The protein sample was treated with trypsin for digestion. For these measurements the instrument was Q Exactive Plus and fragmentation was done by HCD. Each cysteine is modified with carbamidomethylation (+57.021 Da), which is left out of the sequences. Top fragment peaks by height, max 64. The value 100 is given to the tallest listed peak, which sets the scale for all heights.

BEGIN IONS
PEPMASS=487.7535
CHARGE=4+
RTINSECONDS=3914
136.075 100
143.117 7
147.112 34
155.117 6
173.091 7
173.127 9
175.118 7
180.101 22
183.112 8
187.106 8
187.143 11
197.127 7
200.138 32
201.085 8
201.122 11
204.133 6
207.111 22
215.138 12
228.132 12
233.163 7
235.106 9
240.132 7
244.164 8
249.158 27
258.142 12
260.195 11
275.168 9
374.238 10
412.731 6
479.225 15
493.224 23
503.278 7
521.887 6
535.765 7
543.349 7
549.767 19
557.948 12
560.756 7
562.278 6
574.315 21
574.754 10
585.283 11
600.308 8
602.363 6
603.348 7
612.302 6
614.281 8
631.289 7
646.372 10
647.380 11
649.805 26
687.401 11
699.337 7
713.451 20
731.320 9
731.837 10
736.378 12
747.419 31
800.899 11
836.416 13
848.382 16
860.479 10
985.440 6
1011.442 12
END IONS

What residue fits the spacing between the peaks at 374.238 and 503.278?
The gap equals 129.040 and corresponds to glutamate (E), which has a residue mass of 129.043.

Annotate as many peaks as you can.
y1 = 147.112; y2 = 275.168; y3 = 374.238; y4 = 503.278; y5 = 574.315; y6 = 687.401; y7(2+) = 412.731; y13(2+) = 736.378; y14(2+) = 800.899; y15(2+) = 836.416; y15(3+) = 557.948; y16(3+) = 612.302; b11(2+) = 631.289; y2-NH3 = 258.142; a2 = 249.158; Imm-Y = 136.075

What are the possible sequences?
IYAESFRGAEHLAEVQK (near certain, 99%)

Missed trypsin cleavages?
1 (after R7).

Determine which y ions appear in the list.
y1, y2, y3, y4, y5, y6, y7, y13, y14, y15 and y16.